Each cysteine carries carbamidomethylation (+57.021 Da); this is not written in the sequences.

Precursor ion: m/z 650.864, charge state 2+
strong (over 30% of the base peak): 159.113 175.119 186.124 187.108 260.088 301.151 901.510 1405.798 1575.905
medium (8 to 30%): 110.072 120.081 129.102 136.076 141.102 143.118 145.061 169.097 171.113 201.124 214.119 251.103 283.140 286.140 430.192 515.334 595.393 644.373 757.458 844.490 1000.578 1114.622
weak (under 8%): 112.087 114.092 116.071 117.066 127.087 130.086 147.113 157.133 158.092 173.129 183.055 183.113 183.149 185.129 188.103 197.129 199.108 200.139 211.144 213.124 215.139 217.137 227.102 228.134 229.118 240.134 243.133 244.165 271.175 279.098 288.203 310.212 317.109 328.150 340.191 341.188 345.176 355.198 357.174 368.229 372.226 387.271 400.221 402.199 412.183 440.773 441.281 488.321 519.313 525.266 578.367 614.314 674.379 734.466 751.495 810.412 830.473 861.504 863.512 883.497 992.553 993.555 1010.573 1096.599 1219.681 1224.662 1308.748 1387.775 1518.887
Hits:
1. SVNVGSLEQVIR (99%)
Monoisotopic mass: 1299.7147 Da; Share of listed intensity explained: 51%; Bond coverage: 10 of 11; Cleavage: one end was not made by the enzyme
Assignments: 112.087 immonium R-17, 117.066 int. GS-28, 145.061 int. GS, 158.092 y1-17, 159.113 a2, 169.097 b2-18, 173.129 int. SL-28, 175.119 y1, 183.113 int. SL-18, 186.124 int. VN-28, 187.108 b2, 200.139 int. QV-28, 201.124 int. SL, 214.119 int. VN, 215.139 int. LE-28, 228.134 int. QV, 243.133 int. LE, 271.175 y2-17, 283.140 b3-18, 288.203 y2, 301.151 b3, 357.174 int. EQV, 372.226 a4, 387.271 y3, 400.221 b4, 515.334 y4, 644.373 y5, 757.458 y6, 844.490 y7, 883.497 y8-18, 901.510 y8, 1000.578 y9, 1114.622 y10

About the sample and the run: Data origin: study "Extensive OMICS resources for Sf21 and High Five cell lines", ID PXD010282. Species in the dataset: Spodoptera frugiperda and Trichoplusia ni. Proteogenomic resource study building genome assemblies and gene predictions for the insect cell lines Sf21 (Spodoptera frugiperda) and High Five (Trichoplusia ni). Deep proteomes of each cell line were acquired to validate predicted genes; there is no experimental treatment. Sample details: strain: Sf21; material: cells; extract: tryptic peptides, high pH reversed-phase prefractionated; method: MaxQuant Andromeda peak list, HCD FTMS. The digesting enzyme was trypsin. Multiply charged fragments may be listed at their singly charged m/z, since the data were charge-deconvoluted.